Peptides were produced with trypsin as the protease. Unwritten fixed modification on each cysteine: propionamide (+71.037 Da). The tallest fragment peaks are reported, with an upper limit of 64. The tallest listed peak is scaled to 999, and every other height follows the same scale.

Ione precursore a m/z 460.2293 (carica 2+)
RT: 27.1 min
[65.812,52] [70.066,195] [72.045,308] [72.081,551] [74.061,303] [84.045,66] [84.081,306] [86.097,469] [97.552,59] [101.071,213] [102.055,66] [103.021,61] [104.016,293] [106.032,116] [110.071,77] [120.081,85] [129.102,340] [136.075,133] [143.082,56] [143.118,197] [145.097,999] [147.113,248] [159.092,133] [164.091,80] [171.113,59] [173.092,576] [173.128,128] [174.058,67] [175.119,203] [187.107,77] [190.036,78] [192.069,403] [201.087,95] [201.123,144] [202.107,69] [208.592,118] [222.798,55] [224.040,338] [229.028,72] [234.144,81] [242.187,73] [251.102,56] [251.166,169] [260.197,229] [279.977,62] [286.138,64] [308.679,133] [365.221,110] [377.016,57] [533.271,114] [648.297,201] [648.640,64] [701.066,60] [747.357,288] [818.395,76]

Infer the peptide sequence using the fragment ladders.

Since the precursor at m/z 460.2293 has charge 2+, its neutral mass is 918.444 Da.

The y-ion series, read from the C-terminus, with a start of 19.018 (water plus a proton):
y1 147.113: +128.095 = K
y? 533.271: +386.158 = a gap of unknown composition
y? 648.297: +115.026 = D
y? 747.357: +99.060 = V
y? 818.395: +71.038 = A
From the end of the y ladder to the whole peptide (MH+): 101.06 = T

From these steps alone: TAVD[gap 386.158]K.

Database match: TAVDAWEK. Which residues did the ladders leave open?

386.158 Da is AWE, whose residues add up to 386.159.
Whole peptide: calculated 918.445 Da, measured 918.444.

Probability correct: 99%
Assignments: 72.081: imm(V) | 74.061: a1 | 84.045: imm(E-H2O) | 84.081: imm(K-NH3) | 102.055: imm(E) | 129.102: y1-H2O | 145.097: a2 | 147.113: y1 | 159.092: imm(W) | 173.092: b2 | 286.138: internal AVD | 533.271: y4 | 648.297: y5 | 747.357: y6 | 818.395: y7